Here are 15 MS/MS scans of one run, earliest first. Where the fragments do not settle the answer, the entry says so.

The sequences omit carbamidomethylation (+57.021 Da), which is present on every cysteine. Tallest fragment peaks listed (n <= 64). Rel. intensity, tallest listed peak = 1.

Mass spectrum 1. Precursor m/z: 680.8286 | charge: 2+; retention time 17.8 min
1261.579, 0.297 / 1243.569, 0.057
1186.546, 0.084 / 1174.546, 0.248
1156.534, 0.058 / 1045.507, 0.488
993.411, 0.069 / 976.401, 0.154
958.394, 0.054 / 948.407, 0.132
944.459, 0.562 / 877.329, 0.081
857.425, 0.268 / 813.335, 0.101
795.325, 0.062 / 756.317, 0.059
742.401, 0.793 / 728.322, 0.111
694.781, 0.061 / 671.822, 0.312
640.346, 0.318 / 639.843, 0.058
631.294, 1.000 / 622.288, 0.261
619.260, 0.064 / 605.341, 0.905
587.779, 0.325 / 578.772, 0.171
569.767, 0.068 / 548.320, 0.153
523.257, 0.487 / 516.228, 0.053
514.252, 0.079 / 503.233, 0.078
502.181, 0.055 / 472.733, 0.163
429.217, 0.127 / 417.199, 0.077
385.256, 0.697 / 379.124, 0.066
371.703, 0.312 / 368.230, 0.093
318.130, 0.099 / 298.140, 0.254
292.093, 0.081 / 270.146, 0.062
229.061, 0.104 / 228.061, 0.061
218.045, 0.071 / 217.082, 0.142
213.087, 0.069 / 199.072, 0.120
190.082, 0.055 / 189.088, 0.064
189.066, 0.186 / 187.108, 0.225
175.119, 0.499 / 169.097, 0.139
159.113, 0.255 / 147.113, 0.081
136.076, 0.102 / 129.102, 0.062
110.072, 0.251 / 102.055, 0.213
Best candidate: VSETSDHGYPIR (confidence 99%)
Molecular formula: C58H89N17O21
Monoisotopic mass: 1359.6419 Da
Error: +0.6 ppm
Cleavages seen: 10 of 11
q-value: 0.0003
Organism: Mycobacterium tuberculosis
Ion assignments: 102.06 (immonium E); 110.07 (immonium H); 136.08 (immonium Y); 159.11 (a2); 169.10 (b2-H2O); 175.12 (y1); 187.11 (b2); 189.09 (TS internal); 199.07 (SE-H2O internal); 217.08 (SE internal); 298.14 (b3-H2O); 318.13 (SET internal); 368.23 (y3-NH3); 371.70 (y6(2+)); 385.26 (y3); 417.20 (b4); 429.22 (y7(2+)); 472.73 (y8(2+)); 514.25 (y9-H2O(2+)); 523.26 (y9(2+)); 548.32 (y4); 578.77 (y10-H2O(2+)); 587.78 (y10(2+)); 605.34 (y5); 619.26 (b6); 622.29 (y11-H2O(2+)); 631.29 (y11(2+)); 671.82 (p-H2O(2+)); 728.32 (a7); 742.40 (y6); 756.32 (b7); 795.33 (b8-H2O); 813.34 (b8); 857.43 (y7); 944.46 (y8); 948.41 (a9); 958.39 (b9-H2O); 976.40 (b9); 1045.51 (y9); 1156.53 (y10-H2O); 1174.55 (y10); 1186.55 (b11); 1243.57 (y11-H2O); 1261.58 (y11)

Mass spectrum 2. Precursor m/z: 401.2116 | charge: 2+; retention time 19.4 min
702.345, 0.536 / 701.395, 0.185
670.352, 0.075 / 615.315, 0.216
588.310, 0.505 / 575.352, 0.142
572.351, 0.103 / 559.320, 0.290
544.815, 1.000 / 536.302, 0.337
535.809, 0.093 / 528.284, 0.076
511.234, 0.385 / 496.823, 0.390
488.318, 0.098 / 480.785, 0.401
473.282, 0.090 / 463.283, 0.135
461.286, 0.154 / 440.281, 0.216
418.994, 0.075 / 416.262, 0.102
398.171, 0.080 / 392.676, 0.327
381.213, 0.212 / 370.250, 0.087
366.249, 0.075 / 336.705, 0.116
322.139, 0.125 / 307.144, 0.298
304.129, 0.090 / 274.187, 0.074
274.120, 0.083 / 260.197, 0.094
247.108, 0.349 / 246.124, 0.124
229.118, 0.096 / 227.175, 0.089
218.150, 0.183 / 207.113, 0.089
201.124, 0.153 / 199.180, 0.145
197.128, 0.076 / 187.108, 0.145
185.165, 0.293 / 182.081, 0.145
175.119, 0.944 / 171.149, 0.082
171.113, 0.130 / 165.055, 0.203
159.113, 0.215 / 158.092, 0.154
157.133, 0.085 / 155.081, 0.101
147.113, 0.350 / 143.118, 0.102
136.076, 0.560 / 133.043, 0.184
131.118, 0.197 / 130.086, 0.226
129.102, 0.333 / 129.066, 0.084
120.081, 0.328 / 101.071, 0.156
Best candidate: VSSFYAK (confidence 95%)
Molecular formula: C38H56N8O11
Monoisotopic mass: 800.4069 Da
Error: +2.2 ppm
Cleavages seen: 6 of 6
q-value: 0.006
Organism: Homo sapiens
Ion assignments: 120.08 (immonium F); 129.10 (y1-H2O); 130.09 (y1-NH3); 136.08 (immonium Y); 147.11 (y1); 159.11 (a2); 187.11 (b2); 201.12 (y2-NH3); 218.15 (y2); 304.13 (SSF-H2O internal); 322.14 (SSF internal); 381.21 (y3); 398.17 (SFY internal); 528.28 (y4); 615.32 (y5); 702.35 (y6)

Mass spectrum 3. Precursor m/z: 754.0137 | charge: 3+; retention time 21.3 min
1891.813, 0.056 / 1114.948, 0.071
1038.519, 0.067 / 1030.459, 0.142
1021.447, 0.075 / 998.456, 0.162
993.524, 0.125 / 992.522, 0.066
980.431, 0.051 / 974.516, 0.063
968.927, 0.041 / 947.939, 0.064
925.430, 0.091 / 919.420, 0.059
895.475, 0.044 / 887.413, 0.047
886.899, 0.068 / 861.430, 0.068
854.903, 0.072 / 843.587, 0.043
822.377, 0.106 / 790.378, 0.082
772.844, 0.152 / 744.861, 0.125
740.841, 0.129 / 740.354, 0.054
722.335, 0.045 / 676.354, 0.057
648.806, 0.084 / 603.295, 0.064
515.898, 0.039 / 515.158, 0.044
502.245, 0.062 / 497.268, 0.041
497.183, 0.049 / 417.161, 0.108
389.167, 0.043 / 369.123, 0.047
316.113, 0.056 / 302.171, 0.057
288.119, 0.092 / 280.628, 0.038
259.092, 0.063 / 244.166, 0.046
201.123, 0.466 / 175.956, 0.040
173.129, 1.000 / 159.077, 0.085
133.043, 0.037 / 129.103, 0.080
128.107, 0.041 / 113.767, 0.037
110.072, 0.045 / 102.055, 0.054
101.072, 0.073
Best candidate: TVTGEEVTM[+15.9949]EELGGAHTHM[+15.9949]AK (confidence 99%)
Molecular formula: C92H150N26O36S2
Monoisotopic mass: 2259.0147 Da
Error: +2.0 ppm
Cleavages seen: 12 of 20
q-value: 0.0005
Organism: Mycobacterium tuberculosis
Ion assignments: 102.06 (immonium E); 110.07 (immonium H); 129.10 (y1-H2O); 159.08 (TG internal); 173.13 (a2); 201.12 (b2); 259.09 (EE internal); 288.12 (TGE internal); 302.17 (b3); 316.11 (GEE internal); 417.16 (TGEE internal); 502.25 (y4); 603.30 (y5); 648.81 (y12(2+)); 676.35 (y6-CH4SO); 722.34 (y13(2+)); 740.35 (y6); 772.84 (y14(2+)); 790.38 (y15-CH4SO(2+)); 822.38 (y15(2+)); 854.90 (y16-CH4SO(2+)); 861.43 (y9-CH4SO); 886.90 (y16(2+)); 925.43 (y9); 974.52 (y10-CH4SO); 998.46 (y19-CH4SO(2+)); 1021.45 (y19-H2O(2+)); 1030.46 (y19(2+)); 1038.52 (y10)

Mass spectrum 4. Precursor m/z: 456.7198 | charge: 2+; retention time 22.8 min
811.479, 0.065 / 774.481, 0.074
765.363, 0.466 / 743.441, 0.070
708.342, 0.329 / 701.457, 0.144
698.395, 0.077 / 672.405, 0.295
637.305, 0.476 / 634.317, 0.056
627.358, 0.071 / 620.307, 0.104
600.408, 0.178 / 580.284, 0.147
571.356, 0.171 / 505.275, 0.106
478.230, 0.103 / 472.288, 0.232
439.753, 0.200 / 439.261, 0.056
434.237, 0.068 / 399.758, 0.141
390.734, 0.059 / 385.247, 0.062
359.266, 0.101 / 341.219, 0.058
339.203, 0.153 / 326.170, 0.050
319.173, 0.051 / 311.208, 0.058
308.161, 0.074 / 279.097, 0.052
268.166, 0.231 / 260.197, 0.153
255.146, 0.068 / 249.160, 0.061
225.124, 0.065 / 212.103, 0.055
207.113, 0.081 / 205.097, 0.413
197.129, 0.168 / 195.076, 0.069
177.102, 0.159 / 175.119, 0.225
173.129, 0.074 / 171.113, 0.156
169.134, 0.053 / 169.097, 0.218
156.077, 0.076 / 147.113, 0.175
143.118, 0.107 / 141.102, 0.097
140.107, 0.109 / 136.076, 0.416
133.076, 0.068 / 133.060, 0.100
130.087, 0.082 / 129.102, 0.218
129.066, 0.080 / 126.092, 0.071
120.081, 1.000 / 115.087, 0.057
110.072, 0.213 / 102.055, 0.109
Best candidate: unassigned

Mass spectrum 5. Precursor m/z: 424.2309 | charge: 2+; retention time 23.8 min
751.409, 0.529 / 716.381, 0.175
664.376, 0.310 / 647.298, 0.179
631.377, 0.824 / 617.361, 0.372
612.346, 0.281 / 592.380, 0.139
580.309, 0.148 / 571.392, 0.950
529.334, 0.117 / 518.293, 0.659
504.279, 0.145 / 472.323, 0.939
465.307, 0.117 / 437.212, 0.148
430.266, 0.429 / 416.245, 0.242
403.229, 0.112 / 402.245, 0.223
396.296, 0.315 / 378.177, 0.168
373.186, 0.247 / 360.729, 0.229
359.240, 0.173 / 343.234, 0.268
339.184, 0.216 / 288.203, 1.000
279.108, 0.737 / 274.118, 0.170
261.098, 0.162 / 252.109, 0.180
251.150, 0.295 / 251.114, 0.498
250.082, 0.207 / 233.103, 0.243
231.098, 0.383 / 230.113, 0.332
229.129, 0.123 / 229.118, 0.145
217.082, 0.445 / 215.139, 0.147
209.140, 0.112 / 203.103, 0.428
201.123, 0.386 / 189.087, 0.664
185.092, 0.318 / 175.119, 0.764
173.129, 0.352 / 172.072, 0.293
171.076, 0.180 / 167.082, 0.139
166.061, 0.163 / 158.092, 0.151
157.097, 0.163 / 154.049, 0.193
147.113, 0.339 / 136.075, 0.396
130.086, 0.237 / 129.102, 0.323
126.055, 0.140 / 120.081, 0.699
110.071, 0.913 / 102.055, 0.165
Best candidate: TEITDLR (confidence 90%)
Molecular formula: C35H62N10O14
Monoisotopic mass: 846.4447 Da
Error: +3.0 ppm
Cleavages seen: 5 of 6
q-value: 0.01
Organism: Homo sapiens
Ion assignments: 102.06 (immonium E); 158.09 (y1-NH3); 175.12 (y1); 203.10 (a2); 231.10 (b2); 288.20 (y2); 403.23 (y3); 504.28 (y4); 617.36 (y5)

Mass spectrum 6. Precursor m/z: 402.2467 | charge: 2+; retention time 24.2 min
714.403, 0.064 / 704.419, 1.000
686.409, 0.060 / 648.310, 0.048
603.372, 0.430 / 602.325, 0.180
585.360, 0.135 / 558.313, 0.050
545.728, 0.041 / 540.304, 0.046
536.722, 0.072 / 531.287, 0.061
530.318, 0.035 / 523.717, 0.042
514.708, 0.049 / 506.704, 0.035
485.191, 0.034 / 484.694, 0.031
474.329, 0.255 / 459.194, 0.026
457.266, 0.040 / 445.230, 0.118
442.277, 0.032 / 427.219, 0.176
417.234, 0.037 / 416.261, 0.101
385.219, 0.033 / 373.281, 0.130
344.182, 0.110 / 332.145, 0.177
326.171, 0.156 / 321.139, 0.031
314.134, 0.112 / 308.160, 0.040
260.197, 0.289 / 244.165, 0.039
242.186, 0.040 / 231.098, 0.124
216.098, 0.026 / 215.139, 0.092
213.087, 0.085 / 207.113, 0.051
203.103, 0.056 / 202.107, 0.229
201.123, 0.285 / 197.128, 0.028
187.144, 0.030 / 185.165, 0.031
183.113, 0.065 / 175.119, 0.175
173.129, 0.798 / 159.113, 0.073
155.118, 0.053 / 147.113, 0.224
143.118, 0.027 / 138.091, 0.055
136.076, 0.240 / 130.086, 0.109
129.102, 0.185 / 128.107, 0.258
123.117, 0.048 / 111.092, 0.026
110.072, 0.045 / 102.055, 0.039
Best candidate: VTETLLK (confidence 98%)
Molecular formula: C36H66N8O12
Monoisotopic mass: 802.4800 Da
Error: -1.5 ppm
Cleavages seen: 6 of 6
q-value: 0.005
Ion assignments: 102.06 (immonium E); 129.10 (y1-H2O); 130.09 (y1-NH3); 147.11 (y1); 173.13 (a2); 183.11 (b2-H2O); 187.14 (TL-CO internal); 197.13 (TL-H2O internal); 201.12 (b2); 203.10 (TE-CO internal); 213.09 (TE-H2O internal); 215.14 (TL internal); 231.10 (TE internal); 242.19 (y2-H2O); 260.20 (y2); 314.13 (TET-H2O internal); 326.17 (ETL-H2O internal); 332.15 (TET internal); 344.18 (ETL internal); 373.28 (y3); 445.23 (TETL internal); 457.27 (ETLL internal); 474.33 (y4); 585.36 (y5-H2O); 603.37 (y5); 686.41 (y6-H2O); 704.42 (y6)

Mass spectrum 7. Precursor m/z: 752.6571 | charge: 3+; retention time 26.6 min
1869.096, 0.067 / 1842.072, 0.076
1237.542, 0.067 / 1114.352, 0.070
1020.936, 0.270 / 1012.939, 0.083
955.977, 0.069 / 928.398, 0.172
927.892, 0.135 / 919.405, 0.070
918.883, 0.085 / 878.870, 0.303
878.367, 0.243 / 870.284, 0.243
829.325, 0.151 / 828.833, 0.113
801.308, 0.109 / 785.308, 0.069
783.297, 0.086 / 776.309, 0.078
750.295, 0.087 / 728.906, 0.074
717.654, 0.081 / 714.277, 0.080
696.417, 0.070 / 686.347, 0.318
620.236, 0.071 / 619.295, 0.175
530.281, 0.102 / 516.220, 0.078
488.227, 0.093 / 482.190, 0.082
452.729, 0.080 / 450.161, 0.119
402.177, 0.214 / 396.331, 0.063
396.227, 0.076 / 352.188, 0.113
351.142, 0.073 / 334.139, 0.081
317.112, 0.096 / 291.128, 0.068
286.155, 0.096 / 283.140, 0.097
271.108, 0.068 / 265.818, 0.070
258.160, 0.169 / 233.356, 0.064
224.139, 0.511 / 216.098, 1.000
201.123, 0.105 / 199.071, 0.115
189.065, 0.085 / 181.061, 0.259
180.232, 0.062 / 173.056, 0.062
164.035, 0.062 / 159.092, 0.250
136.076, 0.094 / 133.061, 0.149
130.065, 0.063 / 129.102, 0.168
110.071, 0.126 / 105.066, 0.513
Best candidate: not identified

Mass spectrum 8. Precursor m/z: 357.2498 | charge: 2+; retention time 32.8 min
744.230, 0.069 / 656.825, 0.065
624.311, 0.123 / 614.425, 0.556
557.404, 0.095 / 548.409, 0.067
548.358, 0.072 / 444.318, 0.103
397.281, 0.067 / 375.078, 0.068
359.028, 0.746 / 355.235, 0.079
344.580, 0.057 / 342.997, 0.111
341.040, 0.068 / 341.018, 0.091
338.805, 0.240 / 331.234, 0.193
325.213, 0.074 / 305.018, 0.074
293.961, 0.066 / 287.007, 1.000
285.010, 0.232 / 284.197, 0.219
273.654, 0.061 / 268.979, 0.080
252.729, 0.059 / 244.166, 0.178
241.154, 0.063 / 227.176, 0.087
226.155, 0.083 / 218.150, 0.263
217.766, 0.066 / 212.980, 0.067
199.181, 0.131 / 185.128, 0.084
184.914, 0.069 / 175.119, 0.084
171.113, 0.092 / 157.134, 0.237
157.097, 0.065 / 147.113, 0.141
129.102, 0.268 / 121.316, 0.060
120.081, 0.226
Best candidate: VGLIIAK (confidence 95%)
Molecular formula: C34H64N8O8
Monoisotopic mass: 712.4847 Da
Error: +0.5 ppm
Cleavages seen: 6 of 6
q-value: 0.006
Organism: Mycobacterium tuberculosis
Ion assignments: 129.10 (a2); 147.11 (y1); 157.10 (b2); 218.15 (y2); 284.20 (GLI internal); 331.23 (y3); 397.28 (GLII internal); 444.32 (y4); 557.40 (y5); 614.43 (y6)

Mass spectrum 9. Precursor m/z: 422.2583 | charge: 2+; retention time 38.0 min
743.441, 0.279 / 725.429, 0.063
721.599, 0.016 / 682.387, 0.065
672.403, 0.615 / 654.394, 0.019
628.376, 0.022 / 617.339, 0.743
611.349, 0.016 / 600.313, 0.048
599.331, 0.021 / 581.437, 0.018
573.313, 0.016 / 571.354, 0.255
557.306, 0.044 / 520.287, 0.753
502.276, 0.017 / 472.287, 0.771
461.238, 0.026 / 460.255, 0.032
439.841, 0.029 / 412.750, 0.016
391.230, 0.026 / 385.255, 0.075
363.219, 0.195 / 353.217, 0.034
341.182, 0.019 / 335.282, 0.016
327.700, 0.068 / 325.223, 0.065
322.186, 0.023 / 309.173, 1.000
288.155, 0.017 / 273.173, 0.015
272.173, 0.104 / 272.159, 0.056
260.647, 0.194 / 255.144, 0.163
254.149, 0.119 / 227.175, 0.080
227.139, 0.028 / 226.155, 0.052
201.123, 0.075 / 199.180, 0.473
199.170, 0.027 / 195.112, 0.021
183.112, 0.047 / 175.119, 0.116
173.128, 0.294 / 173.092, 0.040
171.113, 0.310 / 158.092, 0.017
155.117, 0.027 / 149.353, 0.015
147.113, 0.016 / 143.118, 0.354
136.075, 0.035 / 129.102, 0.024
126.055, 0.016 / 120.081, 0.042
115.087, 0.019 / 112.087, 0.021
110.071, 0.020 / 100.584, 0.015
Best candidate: VATVSLPR with an M+1 precursor (confidence 90%)
Molecular formula: C37H67N11O11
Monoisotopic mass: 841.5022 Da
Cleavages seen: 7 of 7
Ion assignments: 112.09 (immonium R-NH3); 143.12 (a2); 158.09 (y1-NH3); 171.11 (b2); 173.09 (AT internal); 173.13 (TV-CO internal); 175.12 (y1); 183.11 (TV-H2O internal); 201.12 (TV internal); 254.15 (b3-H2O); 255.14 (y2-NH3); 272.16 (b3); 272.17 (y2); 288.16 (TVS internal); 327.70 (y6-H2O(2+)); 353.22 (b4-H2O); 363.22 (y7-H2O(2+)); 385.26 (y3); 412.75 (p-H2O(2+)); 472.29 (y4); 654.39 (y6-H2O); 672.40 (y6); 725.43 (y7-H2O); 743.44 (y7)

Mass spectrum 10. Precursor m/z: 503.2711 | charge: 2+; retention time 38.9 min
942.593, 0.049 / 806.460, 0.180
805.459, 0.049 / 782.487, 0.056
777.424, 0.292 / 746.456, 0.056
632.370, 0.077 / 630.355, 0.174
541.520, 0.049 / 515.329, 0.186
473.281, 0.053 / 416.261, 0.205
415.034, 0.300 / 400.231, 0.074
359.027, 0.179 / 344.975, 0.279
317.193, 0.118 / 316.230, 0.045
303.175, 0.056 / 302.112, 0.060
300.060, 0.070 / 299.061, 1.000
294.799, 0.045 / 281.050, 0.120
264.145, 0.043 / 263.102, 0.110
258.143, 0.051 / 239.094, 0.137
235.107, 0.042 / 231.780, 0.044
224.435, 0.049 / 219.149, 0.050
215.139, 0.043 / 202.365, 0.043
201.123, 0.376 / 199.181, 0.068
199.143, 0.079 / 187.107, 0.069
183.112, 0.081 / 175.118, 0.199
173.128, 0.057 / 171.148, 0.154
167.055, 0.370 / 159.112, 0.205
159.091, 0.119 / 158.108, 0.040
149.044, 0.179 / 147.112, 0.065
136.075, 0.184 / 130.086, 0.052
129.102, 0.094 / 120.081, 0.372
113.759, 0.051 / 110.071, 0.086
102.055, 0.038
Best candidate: EVFDVVAAR (confidence 95%)
Molecular formula: C45H72N12O14
Monoisotopic mass: 1004.5291 Da
Error: -1.4 ppm
Cleavages seen: 6 of 8
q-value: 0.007
Organism: Mycobacterium tuberculosis
Ion assignments: 102.06 (a1); 120.08 (immonium F); 175.12 (y1); 201.12 (a2); 317.19 (y3); 416.26 (y4); 515.33 (y5); 630.36 (y6); 777.42 (y7)

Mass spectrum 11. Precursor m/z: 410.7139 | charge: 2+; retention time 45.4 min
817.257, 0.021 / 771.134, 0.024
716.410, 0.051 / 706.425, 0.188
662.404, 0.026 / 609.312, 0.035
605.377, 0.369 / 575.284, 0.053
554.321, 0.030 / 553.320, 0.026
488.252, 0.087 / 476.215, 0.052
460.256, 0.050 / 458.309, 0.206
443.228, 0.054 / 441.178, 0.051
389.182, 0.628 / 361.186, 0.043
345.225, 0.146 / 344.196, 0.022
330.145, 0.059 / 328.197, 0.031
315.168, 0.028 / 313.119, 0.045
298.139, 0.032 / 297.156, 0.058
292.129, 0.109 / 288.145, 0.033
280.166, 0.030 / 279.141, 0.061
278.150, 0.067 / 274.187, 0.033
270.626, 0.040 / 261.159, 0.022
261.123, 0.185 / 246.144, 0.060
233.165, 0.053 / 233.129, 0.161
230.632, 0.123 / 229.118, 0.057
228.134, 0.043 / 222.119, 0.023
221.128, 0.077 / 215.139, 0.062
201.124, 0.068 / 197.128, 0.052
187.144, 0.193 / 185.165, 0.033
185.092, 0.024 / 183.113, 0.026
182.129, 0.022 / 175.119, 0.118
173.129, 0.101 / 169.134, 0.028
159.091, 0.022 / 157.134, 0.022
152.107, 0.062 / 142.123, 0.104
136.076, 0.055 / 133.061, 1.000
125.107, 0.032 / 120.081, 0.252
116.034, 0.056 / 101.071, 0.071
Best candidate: no reliable match

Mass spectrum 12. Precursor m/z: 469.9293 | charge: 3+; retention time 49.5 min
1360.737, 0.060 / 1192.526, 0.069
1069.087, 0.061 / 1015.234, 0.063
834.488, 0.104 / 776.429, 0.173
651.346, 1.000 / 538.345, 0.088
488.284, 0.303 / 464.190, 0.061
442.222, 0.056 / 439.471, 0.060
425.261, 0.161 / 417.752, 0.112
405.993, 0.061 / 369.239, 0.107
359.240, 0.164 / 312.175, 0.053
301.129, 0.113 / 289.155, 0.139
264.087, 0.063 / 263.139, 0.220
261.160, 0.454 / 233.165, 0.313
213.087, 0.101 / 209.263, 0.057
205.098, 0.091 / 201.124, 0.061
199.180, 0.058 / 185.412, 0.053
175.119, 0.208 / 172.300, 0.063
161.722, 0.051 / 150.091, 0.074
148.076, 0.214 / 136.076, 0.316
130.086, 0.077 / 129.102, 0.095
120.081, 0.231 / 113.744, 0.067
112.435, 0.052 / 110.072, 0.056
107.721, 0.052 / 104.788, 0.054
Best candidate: FPDLTPAQIIHR (confidence 85%)
Molecular formula: C65H102N18O17
Monoisotopic mass: 1406.7670 Da
Error: -0.7 ppm
Cleavages seen: 5 of 11
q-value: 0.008
Organism: Mycobacterium tuberculosis
Ion assignments: 110.07 (immonium H); 120.08 (immonium F); 175.12 (y1); 261.16 (y4-NH3(2+)); 312.18 (y2); 417.75 (y7(2+)); 425.26 (y3); 538.35 (y4); 834.49 (y7)

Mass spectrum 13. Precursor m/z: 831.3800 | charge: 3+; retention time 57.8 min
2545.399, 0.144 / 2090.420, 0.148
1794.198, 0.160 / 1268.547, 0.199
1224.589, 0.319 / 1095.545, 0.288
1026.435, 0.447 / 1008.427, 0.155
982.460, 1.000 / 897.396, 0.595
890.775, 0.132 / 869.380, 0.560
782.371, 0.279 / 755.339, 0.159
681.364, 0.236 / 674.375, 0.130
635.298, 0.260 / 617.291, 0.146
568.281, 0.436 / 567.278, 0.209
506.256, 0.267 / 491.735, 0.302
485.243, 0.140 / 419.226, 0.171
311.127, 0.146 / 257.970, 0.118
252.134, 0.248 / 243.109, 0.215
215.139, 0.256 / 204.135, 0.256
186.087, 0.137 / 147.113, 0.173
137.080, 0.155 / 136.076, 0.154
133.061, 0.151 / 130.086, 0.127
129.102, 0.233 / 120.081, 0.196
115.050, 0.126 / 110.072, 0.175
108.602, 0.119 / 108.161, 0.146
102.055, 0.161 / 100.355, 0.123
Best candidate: no confident match

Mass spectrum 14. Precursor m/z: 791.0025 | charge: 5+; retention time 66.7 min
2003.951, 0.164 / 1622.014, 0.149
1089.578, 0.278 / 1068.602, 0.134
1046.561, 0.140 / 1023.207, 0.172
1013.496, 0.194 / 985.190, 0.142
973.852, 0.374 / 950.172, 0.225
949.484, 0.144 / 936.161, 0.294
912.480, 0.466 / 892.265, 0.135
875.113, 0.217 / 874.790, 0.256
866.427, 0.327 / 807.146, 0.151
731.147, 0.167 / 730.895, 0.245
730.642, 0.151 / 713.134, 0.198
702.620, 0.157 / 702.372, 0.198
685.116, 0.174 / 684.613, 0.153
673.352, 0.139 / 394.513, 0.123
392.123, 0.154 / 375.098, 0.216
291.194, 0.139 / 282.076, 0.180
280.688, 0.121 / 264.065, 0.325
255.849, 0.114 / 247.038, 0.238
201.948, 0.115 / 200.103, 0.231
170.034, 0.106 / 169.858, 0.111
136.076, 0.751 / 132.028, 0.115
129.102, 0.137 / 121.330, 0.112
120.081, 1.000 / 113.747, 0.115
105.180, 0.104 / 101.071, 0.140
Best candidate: no reliable match

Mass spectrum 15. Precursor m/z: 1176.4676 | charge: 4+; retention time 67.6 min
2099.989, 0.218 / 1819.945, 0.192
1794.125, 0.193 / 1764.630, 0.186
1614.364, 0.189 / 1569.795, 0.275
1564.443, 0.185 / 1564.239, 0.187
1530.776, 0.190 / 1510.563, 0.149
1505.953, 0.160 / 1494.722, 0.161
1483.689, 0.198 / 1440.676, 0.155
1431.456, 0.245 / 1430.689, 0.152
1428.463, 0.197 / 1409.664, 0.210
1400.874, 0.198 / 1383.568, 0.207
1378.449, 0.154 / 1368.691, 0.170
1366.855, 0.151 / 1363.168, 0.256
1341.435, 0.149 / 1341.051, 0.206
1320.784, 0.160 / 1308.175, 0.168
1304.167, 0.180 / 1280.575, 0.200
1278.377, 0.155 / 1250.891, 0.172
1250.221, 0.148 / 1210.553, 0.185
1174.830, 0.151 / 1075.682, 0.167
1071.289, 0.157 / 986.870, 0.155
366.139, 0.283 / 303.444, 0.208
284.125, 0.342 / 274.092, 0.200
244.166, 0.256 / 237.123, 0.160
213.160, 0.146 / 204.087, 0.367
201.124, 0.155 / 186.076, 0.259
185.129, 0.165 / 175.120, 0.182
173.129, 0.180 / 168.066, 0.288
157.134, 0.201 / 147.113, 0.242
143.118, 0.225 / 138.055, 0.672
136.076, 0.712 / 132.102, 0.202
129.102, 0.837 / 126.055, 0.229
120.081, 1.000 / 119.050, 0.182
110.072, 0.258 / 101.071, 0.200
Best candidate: unassigned

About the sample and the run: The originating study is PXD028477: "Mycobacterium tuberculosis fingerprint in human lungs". The study covers Homo sapiens and Mycobacterium tuberculosis H37Rv. Experimental condition: material: exhaled breath condensate; extract: total protein, trypsin digest. Protease: trypsin. Run on Q Exactive HF-X.